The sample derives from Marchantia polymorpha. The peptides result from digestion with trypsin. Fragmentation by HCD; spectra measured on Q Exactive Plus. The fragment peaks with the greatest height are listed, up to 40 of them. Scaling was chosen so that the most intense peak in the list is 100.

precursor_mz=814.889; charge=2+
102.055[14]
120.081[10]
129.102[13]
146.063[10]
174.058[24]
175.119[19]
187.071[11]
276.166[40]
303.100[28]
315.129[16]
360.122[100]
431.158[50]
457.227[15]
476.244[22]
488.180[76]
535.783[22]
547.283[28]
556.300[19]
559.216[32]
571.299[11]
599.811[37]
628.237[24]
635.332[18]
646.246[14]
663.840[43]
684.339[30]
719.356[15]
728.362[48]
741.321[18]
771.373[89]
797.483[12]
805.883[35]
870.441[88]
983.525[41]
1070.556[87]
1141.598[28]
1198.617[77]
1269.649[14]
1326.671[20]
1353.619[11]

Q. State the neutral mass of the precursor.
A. From (m/z − 1.00728) × 2 we get 1627.763 Da.

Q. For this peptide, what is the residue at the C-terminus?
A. Arginine, symbol R.

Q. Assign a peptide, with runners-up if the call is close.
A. (+42.01)-MEGAGASIVSHAAETR - secure

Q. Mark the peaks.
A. 175.119 (y1), 276.166 (y2), 476.244 (y4), 547.283 (y5), 684.339 (y6), 771.373 (y7), 870.441 (y8), 983.525 (y9), 1070.556 (y10), 535.783 (y10++), 1141.598 (y11), 571.299 (y11++), 1198.617 (y12), 599.811 (y12++), 1269.649 (y13), 635.332 (y13++), 1326.671 (y14), 663.840 (y14++), 728.362 (y15++), 174.058 (b1), 303.100 (b2), 360.122 (b3), 431.158 (b4), 488.180 (b5), 559.216 (b6), 646.246 (b7), 1353.619 (b14), 719.356 (y15-H2O++), 628.237 (b7-H2O), 741.321 (b8-H2O), 146.063 (a1), 805.883 (prec-H2O++), 187.071 (int. EG), 315.129 (int. EGAG), 102.055 (Imm-E)

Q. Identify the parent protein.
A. C-terminal of Roc (COR) domain-containing protein (Mp_6g17160, A0AAF6BSY0), residues 1 to 16 (shared; other genes: 5).

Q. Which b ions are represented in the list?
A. b1, b2, b3, b4, b5, b6, b7 and b14.